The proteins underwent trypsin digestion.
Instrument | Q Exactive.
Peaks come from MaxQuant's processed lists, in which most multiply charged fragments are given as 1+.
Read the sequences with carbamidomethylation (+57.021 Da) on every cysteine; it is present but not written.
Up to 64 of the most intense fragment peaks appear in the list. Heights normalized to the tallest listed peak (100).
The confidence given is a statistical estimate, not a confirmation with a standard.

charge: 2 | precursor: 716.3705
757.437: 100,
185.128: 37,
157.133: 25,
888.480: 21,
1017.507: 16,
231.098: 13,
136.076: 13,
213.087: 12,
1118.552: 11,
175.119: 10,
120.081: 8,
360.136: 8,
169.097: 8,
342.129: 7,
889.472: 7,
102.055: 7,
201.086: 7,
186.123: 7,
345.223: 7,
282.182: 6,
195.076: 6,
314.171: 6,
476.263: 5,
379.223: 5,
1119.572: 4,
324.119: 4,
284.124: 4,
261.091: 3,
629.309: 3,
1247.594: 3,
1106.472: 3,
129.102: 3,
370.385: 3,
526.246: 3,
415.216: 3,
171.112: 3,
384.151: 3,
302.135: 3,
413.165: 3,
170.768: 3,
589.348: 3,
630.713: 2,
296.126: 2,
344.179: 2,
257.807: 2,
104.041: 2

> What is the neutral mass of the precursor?
The value is 1430.726 Da, the product of (m/z − 1.00728) and 2.

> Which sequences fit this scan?
LAETEMPALMGLR (99%)

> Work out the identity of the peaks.
757.437 = y7, 185.128 = b2, 157.133 = a2, 888.480 = y8, 1017.507 = y9, 231.098 = int. ET, 213.087 = int. ET-H2O, 1118.552 = y10, 175.119 = y1, 360.136 = int. ETE, 169.097 = int. PA, 342.129 = int. ETE-H2O, 102.055 = imm. E, 201.086 = int. AE, 345.223 = y3, 282.182 = int. PAL, 314.171 = b3, 476.263 = y4, 379.223 = y7 2+, 284.124 = int. AET-H2O, 261.091 = int. EM, 1247.594 = y11, 526.246 = b5-H2O, 415.216 = b4, 171.112 = int. GL, 302.135 = int. AET, 589.348 = y5

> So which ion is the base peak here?
m/z 757.437 represents y7, namely the last 7 residues (PALMGLR), charge 1+.